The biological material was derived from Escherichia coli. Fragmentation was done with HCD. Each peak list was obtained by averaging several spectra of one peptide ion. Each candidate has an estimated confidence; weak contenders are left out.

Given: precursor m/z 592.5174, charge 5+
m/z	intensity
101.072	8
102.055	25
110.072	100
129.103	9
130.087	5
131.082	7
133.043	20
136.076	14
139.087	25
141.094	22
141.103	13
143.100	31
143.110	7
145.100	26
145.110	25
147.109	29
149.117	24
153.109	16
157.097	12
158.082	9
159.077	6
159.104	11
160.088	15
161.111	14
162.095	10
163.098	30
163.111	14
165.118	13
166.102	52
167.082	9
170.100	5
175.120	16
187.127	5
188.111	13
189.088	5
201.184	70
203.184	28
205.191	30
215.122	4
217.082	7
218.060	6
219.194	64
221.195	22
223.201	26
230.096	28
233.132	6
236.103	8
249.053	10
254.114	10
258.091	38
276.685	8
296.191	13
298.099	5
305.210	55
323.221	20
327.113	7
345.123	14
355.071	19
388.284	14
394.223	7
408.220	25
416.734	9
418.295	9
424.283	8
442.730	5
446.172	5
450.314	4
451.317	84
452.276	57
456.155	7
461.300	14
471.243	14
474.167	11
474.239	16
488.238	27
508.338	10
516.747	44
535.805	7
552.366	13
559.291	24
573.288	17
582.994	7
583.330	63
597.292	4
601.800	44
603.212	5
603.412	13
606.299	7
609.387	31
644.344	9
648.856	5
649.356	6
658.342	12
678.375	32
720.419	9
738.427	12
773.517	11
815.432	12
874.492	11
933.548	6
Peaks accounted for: y1 at 451.317, y2 at 552.366, y2(2+) at 276.685, y3 at 609.387, y4 at 738.427, y8(2+) at 606.299, b1 at 452.276, b3 at 678.375, b4 at 815.432, b4(2+) at 408.220, b5(2+) at 488.238, b6(2+) at 516.747, b7(2+) at 573.288, b8(2+) at 601.800, b9(2+) at 658.342, b10(2+) at 874.492, b10(3+) at 583.330, y3-18(2+) at 296.191, y4-18 at 720.419, y8-18(2+) at 597.292, a1 at 424.283, internal-PC[Carbamidomethyl]S-18 at 327.113, internal-PC[Carbamidomethyl]S at 345.123, internal-PC[Carbamidomethyl]SE at 474.167, internal-PC[Carbamidomethyl]SEE at 603.212, internal-GIK[iTRAQ8plex] at 603.412, immonium E at 102.055, immonium H at 110.072, immonium C(cam) at 133.043, whole tag at 305.210
Peptide: [iTRAQ8plex]-FPEHC[Carbamidomethyl]GIGIK[iTRAQ8plex]PC[Carbamidomethyl]SEEGTK[iTRAQ8plex] (99%)
Modifications: an iTRAQ 8-plex tag on the N-terminus, carbamidomethylation on C5, an iTRAQ 8-plex tag on K10, carbamidomethylation on C12 and an iTRAQ 8-plex tag on K18
Elemental formula: C108[13C]21H208N33[15N]3O38S2
Monoisotopic mass: 2957.5507 Da
Intensity explained: 42%
From protein: Isocitrate dehydrogenase [NADP] (icd, P08200)
Organism: Escherichia coli
Order not fixed by the main ion series: P2-E3, P11-E14